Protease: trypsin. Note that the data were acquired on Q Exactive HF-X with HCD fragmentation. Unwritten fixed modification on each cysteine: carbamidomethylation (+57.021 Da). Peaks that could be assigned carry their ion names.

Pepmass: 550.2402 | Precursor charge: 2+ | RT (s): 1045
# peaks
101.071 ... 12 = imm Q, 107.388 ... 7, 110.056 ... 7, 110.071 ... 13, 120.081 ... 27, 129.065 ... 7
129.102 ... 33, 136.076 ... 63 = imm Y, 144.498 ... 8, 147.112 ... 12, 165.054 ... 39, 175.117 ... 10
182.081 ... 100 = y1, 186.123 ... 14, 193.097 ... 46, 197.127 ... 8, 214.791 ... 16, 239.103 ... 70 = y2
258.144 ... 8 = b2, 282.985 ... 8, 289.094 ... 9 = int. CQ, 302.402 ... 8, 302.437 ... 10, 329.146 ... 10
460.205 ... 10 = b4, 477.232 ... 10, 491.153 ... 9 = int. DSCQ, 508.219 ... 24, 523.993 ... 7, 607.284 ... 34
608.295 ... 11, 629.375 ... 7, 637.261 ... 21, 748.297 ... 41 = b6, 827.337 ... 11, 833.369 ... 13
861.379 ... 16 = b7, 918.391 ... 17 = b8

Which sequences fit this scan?
KEDSCQLGY
Probability correct: 99%
Next best: -